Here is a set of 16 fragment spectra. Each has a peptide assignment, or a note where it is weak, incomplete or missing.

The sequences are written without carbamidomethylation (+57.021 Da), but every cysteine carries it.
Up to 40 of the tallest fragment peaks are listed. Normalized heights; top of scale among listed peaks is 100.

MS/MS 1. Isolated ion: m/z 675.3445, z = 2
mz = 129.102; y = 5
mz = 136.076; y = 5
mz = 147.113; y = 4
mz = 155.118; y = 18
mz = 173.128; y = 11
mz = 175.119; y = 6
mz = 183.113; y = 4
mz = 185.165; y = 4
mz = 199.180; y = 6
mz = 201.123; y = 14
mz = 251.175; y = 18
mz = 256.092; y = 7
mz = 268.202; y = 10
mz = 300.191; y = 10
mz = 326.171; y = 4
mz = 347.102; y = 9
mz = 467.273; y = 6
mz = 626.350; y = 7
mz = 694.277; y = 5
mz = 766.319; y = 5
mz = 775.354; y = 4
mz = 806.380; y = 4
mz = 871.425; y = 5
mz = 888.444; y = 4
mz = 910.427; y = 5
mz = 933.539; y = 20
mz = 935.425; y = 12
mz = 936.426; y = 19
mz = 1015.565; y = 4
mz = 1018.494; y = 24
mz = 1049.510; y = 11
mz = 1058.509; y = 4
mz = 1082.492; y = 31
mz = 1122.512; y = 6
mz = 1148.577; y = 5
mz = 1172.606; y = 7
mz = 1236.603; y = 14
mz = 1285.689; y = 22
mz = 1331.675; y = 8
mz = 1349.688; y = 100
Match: [Delta:H(2)C(2)]-IKFEM[Oxidation]EQNLR - 0.25 or something unlisted - 0.75
Fragment matches:
175.119  y1
251.175  b2-NH3
268.202  b2
806.380  y6
871.425  y7-CH4SO
935.425  y7
1018.494  y8-CH4SO
1082.492  y8
1349.688  precursor

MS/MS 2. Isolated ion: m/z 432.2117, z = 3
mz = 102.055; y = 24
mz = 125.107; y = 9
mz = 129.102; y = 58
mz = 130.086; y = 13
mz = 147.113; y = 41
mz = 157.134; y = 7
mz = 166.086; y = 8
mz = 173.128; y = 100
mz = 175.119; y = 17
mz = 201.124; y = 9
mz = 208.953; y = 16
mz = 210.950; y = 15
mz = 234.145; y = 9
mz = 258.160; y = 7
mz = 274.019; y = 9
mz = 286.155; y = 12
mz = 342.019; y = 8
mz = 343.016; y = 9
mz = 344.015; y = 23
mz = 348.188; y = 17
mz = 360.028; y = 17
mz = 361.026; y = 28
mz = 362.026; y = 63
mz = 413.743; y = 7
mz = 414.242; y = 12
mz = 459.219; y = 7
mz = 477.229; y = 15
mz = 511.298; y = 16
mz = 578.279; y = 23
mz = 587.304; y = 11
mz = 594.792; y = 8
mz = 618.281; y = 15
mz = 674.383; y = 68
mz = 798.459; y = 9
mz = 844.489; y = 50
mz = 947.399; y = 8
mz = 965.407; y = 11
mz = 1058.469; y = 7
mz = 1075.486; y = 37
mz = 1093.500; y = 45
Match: SIKEEETENSK isolated at M+1 - 0.99
Molecular formula: C52H88N14O24
Calculated monoisotopic mass: 1292.6096 Da
Fragment matches:
102.055  imm. E
129.102  y1-H2O
130.086  y1-NH3
147.113  y1
166.086  y3-NH3++
173.128  a2
201.124  b2
234.145  y2
348.188  y3
459.219  y4-H2O
477.229  y4
578.279  y5
587.304  b5
594.792  y10-H2O++
947.399  y8-H2O
965.407  y8
1075.486  y9-H2O
1093.500  y9

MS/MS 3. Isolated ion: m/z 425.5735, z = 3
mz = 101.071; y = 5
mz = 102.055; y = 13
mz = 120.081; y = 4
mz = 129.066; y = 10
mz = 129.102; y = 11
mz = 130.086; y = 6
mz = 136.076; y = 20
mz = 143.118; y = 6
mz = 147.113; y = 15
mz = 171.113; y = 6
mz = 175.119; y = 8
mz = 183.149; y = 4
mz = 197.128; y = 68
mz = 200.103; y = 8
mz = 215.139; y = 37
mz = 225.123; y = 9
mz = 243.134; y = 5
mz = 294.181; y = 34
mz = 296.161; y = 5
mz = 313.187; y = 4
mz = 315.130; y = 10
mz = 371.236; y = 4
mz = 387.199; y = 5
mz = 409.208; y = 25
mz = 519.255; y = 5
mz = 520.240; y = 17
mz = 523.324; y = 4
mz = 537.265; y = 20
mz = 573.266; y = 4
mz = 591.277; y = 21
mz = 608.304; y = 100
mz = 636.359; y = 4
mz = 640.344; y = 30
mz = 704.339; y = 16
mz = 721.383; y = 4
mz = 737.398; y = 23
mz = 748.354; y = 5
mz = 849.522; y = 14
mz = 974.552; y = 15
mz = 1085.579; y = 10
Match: VAEPGALHQPVR isolated at M+1 - 0.70 or PLTELLAKDM[Oxidation]K - 0.15 or something unlisted - 0.15
Another sequence also explains some of the peaks.
Fragment matches under the best match:
101.071  imm. Q
102.055  imm. E
143.118  a2
171.113  b2
175.119  y1
371.236  y3
636.359  y5
974.552  y9
1085.579  y10-H2O

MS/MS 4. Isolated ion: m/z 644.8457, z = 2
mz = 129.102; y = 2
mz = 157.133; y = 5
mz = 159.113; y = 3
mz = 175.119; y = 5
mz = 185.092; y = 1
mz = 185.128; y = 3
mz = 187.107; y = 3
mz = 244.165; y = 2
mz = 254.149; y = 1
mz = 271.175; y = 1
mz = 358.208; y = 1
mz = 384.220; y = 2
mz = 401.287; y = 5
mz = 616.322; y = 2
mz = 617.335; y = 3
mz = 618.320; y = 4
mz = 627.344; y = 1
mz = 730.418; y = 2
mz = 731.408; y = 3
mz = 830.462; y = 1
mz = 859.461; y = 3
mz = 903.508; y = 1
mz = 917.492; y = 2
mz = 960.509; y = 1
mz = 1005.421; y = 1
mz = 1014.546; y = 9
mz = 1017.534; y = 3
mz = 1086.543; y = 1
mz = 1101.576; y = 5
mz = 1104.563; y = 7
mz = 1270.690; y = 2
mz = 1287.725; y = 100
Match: ALSGTQLGGQ[Deamidated]SIR - 0.65 or ALSGTQ[Deamidated]LGGQSIR - 0.30
Same sequence; the site is what is uncertain.
Fragment matches under the best match:
157.133  a2
175.119  y1
185.128  b2
244.165  a3
254.149  b3-H2O
271.175  y2-NH3
358.208  y3-NH3
618.320  y6
731.408  y7
859.461  y8
960.509  y9
1017.534  y10
1086.543  y11-H2O
1104.563  y11

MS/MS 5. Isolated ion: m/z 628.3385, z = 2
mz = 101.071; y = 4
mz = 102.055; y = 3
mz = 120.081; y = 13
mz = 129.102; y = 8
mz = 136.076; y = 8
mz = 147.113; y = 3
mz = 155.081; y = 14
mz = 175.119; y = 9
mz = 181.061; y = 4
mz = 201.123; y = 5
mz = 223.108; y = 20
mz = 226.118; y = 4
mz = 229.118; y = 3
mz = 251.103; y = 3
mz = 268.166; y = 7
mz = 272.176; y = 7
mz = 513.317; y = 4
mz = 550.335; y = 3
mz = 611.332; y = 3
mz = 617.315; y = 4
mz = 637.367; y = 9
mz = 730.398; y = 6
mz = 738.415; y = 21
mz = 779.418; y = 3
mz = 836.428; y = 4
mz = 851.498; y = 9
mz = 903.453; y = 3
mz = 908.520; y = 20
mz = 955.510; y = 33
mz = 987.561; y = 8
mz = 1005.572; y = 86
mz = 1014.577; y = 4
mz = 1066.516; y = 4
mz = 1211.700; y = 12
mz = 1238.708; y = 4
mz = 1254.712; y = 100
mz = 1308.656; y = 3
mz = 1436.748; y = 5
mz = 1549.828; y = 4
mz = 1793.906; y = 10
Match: WLPQLSAFHR isolated at M+1 - 0.65 or something unlisted - 0.35
Fragment matches:
101.071  imm. Q
120.081  imm. F
175.119  y1
272.176  a2
617.315  y5
730.398  y6
779.418  b7-NH3
955.510  y8

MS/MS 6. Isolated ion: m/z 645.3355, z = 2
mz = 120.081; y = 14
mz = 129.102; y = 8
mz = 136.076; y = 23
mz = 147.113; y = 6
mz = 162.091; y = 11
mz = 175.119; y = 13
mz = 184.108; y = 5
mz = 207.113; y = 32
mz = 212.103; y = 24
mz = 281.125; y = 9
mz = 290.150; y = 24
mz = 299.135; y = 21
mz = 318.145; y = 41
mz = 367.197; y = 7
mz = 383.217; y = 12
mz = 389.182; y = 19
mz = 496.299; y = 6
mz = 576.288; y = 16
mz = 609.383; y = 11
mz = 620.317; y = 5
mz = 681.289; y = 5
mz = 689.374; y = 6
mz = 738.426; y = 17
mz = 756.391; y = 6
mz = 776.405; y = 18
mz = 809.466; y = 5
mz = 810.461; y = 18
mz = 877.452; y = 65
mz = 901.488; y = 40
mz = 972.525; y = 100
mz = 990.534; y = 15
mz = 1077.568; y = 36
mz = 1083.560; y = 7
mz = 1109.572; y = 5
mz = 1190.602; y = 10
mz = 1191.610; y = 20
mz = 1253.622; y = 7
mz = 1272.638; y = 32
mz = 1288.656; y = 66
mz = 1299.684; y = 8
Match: [Delta:H(2)C(2)]-YQAYELIHAR - 0.85 or something unlisted - 0.15
Calculated monoisotopic mass: 1288.6564 Da
Fragment matches:
136.076  imm. Y
162.091  a1
175.119  y1
290.150  a2
318.145  b2
383.217  y3
389.182  b3
496.299  y4
609.383  y5
681.289  b5
738.426  y6
901.488  y7
972.525  y8
1083.560  y9-NH3

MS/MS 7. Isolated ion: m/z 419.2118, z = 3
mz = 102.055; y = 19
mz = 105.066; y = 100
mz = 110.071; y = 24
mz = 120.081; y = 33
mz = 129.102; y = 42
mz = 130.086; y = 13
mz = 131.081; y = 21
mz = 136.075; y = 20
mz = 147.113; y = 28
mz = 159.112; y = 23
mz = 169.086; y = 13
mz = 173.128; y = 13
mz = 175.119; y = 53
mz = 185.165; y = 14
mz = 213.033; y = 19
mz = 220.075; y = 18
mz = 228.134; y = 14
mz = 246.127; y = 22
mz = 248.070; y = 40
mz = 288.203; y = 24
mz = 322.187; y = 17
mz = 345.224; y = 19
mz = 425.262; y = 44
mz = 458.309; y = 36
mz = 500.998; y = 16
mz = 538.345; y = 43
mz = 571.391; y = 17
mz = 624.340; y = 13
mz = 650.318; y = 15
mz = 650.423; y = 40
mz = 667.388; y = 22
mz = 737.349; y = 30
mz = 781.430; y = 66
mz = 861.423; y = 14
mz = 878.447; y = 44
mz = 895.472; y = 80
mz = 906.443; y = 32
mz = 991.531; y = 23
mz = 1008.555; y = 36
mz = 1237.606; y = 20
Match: SCLNNELHLR - 0.99
Molecular formula: C51H86N18O17S
Calculated monoisotopic mass: 1254.6139 Da
Cleavage: one end was not made by the enzyme
Fragment matches:
102.055  imm. E
110.071  imm. H
175.119  y1
220.075  a2
228.134  int. LN
248.070  b2
288.203  y2
425.262  y3
538.345  y4
667.388  y5
781.430  y6
878.447  y7-NH3
895.472  y7
991.531  y8-NH3
1008.555  y8

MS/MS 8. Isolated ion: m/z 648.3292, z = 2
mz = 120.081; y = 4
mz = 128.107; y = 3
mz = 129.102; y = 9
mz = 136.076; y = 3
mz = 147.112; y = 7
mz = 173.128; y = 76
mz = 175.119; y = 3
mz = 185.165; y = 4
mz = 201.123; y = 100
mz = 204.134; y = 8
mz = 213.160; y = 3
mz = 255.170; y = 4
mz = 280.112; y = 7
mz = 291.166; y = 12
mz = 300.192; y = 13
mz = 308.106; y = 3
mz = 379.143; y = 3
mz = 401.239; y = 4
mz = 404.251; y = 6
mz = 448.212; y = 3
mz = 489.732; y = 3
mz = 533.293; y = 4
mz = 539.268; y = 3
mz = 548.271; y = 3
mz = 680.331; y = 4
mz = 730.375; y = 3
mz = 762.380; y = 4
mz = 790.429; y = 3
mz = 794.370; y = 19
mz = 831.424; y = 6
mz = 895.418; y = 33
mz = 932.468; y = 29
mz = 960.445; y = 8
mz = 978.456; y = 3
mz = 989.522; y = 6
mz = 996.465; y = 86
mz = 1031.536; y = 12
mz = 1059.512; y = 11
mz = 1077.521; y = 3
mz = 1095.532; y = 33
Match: SLVTTNM[Oxidation]ELSGK - 0.75 or something unlisted - 0.25
Fragment matches:
129.102  y1-H2O
147.112  y1
173.128  a2
185.165  int. LV-CO
201.123  b2
204.134  y2
213.160  int. LV
291.166  y3
300.192  b3
401.239  b4
404.251  y4
448.212  y8++
489.732  y9-H2O++
533.293  y5
539.268  y10-H2O++
548.271  y10++
680.331  y6
730.375  y7-CH4SO
794.370  y7
831.424  y8-CH4SO
895.418  y8
932.468  y9-CH4SO
978.456  y9-H2O
996.465  y9
1031.536  y10-CH4SO
1077.521  y10-H2O
1095.532  y10

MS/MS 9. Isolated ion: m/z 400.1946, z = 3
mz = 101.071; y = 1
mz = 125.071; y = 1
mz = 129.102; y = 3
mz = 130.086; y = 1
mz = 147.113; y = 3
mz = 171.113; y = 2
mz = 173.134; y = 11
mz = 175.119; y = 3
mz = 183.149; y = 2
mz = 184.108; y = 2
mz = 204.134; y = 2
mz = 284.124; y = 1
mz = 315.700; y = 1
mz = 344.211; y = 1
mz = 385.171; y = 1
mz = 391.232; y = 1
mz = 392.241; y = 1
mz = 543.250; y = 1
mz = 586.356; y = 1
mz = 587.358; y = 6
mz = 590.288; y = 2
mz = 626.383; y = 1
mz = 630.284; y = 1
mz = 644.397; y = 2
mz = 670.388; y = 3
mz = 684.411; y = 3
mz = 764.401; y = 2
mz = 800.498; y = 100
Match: TPADLASSN[Deamidated]GHK - 0.85 or something unlisted - 0.15
Molecular formula: C49H79N15O20
Calculated monoisotopic mass: 1197.5626 Da
Fragment matches:
129.102  y1-H2O
130.086  y1-NH3
147.113  y1
171.113  a2
385.171  b4
543.250  y5
630.284  y6

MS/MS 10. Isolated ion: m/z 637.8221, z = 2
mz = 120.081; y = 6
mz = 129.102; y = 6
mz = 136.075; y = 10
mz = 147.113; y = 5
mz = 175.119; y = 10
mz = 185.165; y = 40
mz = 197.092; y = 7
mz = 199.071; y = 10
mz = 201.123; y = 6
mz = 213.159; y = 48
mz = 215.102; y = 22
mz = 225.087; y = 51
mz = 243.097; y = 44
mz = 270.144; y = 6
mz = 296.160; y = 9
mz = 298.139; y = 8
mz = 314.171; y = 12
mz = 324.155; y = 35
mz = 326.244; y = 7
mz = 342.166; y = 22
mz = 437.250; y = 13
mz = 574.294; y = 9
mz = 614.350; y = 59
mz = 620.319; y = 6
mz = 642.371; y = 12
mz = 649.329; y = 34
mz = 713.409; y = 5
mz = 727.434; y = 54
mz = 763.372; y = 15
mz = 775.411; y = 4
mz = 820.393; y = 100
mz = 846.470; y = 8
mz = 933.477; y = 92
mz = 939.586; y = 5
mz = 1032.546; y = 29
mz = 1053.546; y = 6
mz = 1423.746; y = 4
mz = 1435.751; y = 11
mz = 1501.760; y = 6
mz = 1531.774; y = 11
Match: [Delta:H(2)C(2)]-DTVLGNPDVYR - 0.80 or something unlisted - 0.20
Fragment matches:
136.075  imm. Y
175.119  y1
185.165  int. VL-CO
201.123  int. TV
213.159  int. VL
215.102  a2
225.087  b2-H2O
243.097  b2
314.171  a3
324.155  b3-H2O
342.166  b3
437.250  y3
649.329  y5
763.372  y6
820.393  y7
933.477  y8
1032.546  y9

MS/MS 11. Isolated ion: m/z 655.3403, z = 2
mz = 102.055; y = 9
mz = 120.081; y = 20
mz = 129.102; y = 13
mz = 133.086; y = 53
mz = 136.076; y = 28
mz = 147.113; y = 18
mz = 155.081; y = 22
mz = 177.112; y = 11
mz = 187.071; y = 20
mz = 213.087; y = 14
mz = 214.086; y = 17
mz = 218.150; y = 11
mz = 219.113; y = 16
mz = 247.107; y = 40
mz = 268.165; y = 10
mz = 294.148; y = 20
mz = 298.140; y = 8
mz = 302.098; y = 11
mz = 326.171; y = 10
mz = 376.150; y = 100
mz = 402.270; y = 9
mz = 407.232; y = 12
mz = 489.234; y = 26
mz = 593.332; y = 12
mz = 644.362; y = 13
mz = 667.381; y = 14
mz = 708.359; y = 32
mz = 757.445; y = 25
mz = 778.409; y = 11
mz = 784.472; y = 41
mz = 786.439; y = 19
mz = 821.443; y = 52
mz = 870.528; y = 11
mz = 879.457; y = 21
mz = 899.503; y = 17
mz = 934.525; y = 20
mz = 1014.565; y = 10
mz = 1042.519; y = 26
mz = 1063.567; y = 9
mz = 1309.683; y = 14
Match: [Delta:H(2)C(2)]-YGEIIDSVIM[Oxidation]K - 0.85 or something unlisted - 0.15
Calculated monoisotopic mass: 1308.6635 Da
Fragment matches:
102.055  imm. E
129.102  y1-H2O
136.076  imm. Y
147.113  y1
187.071  int. GE
219.113  a2
247.107  b2
294.148  y2
376.150  b3
407.232  y3
489.234  b4
593.332  y5
644.362  y6-CH4SO
708.359  y6
757.445  y7-CH4SO
821.443  y7
870.528  y8-CH4SO
934.525  y8
1063.567  y9

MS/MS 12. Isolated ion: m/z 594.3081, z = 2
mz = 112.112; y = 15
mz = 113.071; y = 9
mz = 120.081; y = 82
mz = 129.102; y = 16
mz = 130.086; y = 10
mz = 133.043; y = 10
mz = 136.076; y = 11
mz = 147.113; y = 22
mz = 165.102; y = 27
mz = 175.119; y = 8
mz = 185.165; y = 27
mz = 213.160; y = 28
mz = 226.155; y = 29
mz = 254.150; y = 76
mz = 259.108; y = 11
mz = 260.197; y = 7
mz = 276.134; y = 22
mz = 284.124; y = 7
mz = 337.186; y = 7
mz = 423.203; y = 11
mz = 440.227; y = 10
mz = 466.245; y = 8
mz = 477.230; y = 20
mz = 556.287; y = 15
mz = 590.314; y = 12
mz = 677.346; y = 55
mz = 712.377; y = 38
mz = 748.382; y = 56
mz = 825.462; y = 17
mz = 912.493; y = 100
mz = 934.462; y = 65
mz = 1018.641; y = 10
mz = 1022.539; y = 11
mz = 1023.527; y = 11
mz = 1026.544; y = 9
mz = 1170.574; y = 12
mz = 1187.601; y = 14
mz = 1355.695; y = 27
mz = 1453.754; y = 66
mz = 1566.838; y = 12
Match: [Delta:H(2)C(2)]-LNWASLGSGEK - 0.70 or something unlisted - 0.30
Fragment matches:
112.112  a1
129.102  y1-H2O
130.086  y1-NH3
147.113  y1
226.155  a2
254.150  b2
423.203  b3-NH3
440.227  b3
477.230  y5
590.314  y6
677.346  y7
748.382  y8
934.462  y9
1187.601  precursor

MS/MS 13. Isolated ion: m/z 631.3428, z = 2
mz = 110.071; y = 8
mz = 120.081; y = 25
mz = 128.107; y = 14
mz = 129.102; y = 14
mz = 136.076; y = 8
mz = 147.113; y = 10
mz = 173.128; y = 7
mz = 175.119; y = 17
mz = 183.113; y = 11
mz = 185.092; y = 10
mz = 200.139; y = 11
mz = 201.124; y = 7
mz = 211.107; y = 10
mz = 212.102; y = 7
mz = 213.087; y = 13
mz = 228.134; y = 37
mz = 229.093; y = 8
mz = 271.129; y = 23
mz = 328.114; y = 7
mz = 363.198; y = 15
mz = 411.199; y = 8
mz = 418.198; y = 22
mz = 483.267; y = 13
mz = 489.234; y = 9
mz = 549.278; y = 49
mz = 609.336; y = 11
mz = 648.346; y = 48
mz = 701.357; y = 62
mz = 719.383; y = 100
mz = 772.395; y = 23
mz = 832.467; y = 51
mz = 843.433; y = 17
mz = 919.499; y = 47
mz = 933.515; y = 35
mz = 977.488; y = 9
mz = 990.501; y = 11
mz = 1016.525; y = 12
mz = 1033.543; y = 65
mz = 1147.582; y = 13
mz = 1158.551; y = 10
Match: LNNSLAVWTSR isolated at M+1 - 0.99
Molecular formula: C55H89N17O17
Calculated monoisotopic mass: 1259.6622 Da
Fragment matches:
173.128  int. SL-CO
175.119  y1
183.113  int. SL-H2O
200.139  a2
201.124  int. SL
211.107  b2-NH3
228.134  b2
229.093  int. NN
363.198  y3
411.199  b4-H2O
549.278  y4
648.346  y5
719.383  y6
832.467  y7
919.499  y8
1016.525  y9-NH3
1033.543  y9
1147.582  y10

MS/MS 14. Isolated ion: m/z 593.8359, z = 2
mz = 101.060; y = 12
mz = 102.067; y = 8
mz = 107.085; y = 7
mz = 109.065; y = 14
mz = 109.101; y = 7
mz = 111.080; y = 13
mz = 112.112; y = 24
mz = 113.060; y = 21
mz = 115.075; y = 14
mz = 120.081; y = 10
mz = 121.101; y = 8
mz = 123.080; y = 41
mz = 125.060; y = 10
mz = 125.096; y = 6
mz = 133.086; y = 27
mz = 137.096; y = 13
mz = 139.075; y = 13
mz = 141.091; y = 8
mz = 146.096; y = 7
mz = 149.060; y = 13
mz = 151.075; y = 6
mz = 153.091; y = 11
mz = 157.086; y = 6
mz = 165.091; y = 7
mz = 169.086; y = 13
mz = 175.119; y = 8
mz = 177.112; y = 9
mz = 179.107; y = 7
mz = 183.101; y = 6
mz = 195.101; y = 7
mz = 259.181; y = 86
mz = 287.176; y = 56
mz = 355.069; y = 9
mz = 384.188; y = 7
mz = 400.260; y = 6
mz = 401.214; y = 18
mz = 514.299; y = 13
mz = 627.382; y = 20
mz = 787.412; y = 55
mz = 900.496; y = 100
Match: [Delta:H(2)C(2)]-FLLCLLPER - 0.50 or [Delta:H(2)C(2)]-FLLCILPER - 0.35 or something unlisted - 0.15
Mass alone cannot separate the I and L versions.
Fragment matches under the best match:
120.081  imm. F
146.096  a1
175.119  y1
259.181  a2
287.176  b2
384.188  y3-NH3
400.260  b3
401.214  y3
514.299  y4
627.382  y5
787.412  y6
900.496  y7

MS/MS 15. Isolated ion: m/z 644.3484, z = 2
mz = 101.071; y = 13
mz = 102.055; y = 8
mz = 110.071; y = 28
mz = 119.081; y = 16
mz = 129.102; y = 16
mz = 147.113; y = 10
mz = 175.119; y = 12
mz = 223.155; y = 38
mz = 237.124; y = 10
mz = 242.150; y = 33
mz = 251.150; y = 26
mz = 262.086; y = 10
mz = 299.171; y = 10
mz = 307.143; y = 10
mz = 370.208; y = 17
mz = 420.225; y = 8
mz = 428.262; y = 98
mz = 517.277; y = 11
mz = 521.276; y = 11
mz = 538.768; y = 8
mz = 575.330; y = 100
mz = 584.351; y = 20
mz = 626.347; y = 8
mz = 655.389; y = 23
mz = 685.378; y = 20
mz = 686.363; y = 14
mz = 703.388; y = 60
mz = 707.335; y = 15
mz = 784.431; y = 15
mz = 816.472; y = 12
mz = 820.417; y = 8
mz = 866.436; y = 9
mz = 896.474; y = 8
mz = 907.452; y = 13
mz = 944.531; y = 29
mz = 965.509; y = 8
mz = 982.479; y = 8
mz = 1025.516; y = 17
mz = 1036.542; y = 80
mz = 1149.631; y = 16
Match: HIAVNEFTSIR isolated at M+1 - 0.99
Molecular formula: C57H91N17O17
Calculated monoisotopic mass: 1285.6779 Da
Fragment matches:
102.055  imm. E
110.071  imm. H
175.119  y1
223.155  a2
251.150  b2
866.436  y7
965.509  y8
1036.542  y9
1149.631  y10

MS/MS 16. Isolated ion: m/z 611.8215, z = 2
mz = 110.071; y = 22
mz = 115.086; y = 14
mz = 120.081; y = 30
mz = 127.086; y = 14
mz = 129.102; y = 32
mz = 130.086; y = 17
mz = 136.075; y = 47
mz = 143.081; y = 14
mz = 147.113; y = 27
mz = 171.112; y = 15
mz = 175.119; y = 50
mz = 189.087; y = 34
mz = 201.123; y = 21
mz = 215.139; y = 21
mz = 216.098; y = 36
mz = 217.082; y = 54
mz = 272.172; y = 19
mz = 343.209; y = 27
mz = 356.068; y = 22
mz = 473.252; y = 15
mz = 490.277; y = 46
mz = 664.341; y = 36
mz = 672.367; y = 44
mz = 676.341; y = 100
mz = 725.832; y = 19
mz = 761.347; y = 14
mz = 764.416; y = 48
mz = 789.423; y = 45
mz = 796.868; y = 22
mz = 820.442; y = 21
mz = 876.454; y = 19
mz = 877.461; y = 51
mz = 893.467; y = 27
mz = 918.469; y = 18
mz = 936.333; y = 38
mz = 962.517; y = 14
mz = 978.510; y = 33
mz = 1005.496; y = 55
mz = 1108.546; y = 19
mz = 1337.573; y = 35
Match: AATTGFSIEPAR isolated at M+2 - 0.70 or something unlisted - 0.30
Fragment matches:
115.086  a2
120.081  imm. F
143.081  b2
175.119  y1
343.209  y3
672.367  y6
876.454  y8
877.461  y8 13C

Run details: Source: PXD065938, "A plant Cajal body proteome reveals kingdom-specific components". Sample species: Nicotiana benthamiana. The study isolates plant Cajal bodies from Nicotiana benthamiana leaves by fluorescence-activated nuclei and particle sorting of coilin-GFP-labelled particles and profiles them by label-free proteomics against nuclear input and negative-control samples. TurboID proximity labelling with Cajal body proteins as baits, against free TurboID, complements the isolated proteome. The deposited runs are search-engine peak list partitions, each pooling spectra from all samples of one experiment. Digested with trypsin. Multiply charged fragments may be listed at their singly charged m/z, since the data were charge-deconvoluted.